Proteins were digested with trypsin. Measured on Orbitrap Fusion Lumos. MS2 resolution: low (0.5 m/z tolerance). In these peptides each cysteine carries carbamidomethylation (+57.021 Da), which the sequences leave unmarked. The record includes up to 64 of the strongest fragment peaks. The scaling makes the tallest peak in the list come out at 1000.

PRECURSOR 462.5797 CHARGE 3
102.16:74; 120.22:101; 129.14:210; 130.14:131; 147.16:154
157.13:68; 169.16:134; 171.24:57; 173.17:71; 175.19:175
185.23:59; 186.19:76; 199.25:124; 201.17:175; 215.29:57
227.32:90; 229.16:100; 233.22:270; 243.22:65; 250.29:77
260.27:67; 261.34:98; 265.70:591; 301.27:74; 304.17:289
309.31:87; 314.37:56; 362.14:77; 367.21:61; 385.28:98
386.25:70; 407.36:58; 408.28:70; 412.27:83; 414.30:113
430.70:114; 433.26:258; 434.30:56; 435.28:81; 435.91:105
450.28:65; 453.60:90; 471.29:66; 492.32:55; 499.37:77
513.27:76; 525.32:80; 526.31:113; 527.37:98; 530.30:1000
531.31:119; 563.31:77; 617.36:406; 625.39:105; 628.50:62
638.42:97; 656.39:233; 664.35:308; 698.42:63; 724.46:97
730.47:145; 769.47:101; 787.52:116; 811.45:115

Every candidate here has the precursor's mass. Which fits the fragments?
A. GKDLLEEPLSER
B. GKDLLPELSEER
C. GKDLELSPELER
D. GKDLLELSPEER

D fits best. Series b and y, matched ions: 9 for A, 9 for B, 7 for C and 16 for D.

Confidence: 99%
Fragment annotation: 175.19 (y1); 304.17 (y2); 433.26 (y3); 530.30 (y4); 265.70 (y4++); 617.36 (y5); 309.31 (y5++); 730.47 (y6); 186.19 (b2); 301.27 (b3); 414.30 (b4); 656.39 (b6); 769.47 (b7); 385.28 (b7++); 157.13 (y1-H2O); 513.27 (y4-NH3); 169.16 (b2-NH3); 638.42 (b6-H2O); 499.37 (a5); 434.30 (y3 iso1); 531.31 (y4 iso1)